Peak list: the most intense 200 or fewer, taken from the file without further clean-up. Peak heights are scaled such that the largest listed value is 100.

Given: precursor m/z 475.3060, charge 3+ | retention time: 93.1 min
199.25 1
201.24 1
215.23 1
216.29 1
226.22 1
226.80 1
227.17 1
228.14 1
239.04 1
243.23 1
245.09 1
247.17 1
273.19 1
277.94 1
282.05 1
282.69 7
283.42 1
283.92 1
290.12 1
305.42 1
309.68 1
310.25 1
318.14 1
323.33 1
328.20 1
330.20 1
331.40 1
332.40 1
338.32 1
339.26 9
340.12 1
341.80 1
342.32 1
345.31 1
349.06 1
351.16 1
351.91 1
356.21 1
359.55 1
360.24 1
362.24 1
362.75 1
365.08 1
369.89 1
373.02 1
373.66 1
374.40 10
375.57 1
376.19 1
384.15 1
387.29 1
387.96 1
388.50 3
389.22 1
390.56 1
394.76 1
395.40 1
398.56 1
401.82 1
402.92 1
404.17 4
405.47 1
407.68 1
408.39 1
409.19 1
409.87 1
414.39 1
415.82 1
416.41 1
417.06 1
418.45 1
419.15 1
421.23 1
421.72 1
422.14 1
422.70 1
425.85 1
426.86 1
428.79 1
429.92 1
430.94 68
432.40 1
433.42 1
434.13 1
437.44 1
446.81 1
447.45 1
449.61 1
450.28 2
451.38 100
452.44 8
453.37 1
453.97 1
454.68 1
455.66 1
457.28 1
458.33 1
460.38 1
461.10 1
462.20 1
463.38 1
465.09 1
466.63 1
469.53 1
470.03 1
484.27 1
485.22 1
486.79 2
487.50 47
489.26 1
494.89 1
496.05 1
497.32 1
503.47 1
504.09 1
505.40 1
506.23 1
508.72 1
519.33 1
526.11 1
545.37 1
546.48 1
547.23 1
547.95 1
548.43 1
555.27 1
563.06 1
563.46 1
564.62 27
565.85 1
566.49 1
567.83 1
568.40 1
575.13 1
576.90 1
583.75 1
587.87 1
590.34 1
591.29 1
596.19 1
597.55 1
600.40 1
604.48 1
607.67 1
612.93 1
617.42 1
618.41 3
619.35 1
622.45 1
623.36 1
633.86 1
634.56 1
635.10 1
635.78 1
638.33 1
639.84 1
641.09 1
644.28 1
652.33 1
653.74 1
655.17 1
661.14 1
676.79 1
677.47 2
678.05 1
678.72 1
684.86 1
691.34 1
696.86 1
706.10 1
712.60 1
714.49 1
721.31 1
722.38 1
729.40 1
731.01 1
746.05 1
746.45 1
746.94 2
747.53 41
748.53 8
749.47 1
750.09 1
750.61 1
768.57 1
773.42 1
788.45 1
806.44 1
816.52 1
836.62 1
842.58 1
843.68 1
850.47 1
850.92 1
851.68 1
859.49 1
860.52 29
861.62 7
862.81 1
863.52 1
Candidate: [TMTpro]-EALELLK[TMTpro] - 80%
Interpreted peaks: 282.69 [y2++] | 339.26 [y3++] | 374.40 [b4++] | 404.17 [y4++] | 430.94 [b5++] | 451.38 [y1] | 452.44 [y1 iso1] | 487.50 [b6++] | 564.62 [y2] | 618.41 [b3] | 619.35 [b3 iso1] | 677.47 [y3] | 747.53 [b4] | 748.53 [b4 iso1] | 860.52 [b5] | 861.62 [b5 iso1]

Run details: Taxon: Mus musculus. Sample details: material: retina; mixed conditions: nine mouse strains at 4, 12 and 18 months, both sexes, plus pooled carrier channel. The proteins had been digested by trypsin. MS2 spectra: CID, acquired on Orbitrap Eclipse. Fragment m/z values are accurate only to about 0.5.